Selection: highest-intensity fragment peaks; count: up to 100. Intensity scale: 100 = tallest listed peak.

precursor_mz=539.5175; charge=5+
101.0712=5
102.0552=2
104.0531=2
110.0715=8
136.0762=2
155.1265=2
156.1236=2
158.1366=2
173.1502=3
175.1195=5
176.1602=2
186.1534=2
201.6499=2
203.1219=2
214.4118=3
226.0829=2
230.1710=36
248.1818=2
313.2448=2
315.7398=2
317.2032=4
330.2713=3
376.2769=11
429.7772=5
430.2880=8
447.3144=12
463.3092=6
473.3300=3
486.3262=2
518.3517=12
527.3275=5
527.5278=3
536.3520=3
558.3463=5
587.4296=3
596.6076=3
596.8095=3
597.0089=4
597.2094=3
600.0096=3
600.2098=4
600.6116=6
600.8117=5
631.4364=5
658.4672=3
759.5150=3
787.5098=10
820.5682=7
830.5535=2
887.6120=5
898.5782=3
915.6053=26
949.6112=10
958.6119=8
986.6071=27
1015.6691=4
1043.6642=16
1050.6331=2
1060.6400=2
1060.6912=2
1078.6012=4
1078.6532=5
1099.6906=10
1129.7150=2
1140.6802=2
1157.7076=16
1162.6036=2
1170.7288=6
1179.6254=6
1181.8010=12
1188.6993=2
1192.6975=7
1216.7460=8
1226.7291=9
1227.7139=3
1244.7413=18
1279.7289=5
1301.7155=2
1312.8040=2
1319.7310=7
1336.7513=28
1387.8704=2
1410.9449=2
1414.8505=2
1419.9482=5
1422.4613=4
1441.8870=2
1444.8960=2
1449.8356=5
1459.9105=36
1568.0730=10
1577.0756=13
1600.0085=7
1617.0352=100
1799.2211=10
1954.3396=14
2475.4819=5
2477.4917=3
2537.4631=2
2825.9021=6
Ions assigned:
101.07 → Q immonium
102.06 → E immonium
230.17 → intact tag
317.20 → b1
376.28 → y1
430.29 → b2
463.31 → y2
558.35 → b3
820.57 → y3
887.61 → a4
898.58 → b4-NH3
915.61 → b4
949.61 → y4
1015.67 → a5
1043.66 → b5
1060.64 → y5-H2O
1078.65 → y5
1129.72 → a6
1140.68 → b6-NH3
1157.71 → b6
1192.70 → y6
1216.75 → a7
1226.73 → b7-H2O
1227.71 → b7-NH3
1244.74 → b7
1279.73 → y7
1319.73 → y8-NH3
1336.75 → y8
1414.85 → b9
1449.84 → y9
Best hit: (+229.16)-SIQK(+229.16)QNSLGSNEEK(+229.16)SK(+229.16) (prob. 99%)
Monoisotopic mass: 2692.5531 Da
Precursor error: -0.7 ppm
From protein: WW domain-binding protein 4 (WBP4, O75554)
Residues: 271-286
Protein's organism: Homo sapiens
Neutral mass: 2692.551 Da
Order not shown by the fragments: none

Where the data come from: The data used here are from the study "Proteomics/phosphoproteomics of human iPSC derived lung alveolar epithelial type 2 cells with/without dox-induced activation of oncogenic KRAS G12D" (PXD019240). Organism of origin: Homo sapiens. Recorded for this sample: strain: iPSC line with NKX2-1 GFP and SFTPC tdTomato reporters; material: iPSC-derived alveolar epithelial type 2 cells; genotype: doxycycline-inducible KRAS G12D in AAVS1; extract: whole proteome; tmt mix: doxycycline vs vehicle. The digesting enzyme was trypsin. The experiment used Q Exactive HF-X as its mass spectrometer. Peaks come from MaxQuant's processed lists, in which most multiply charged fragments are given as 1+.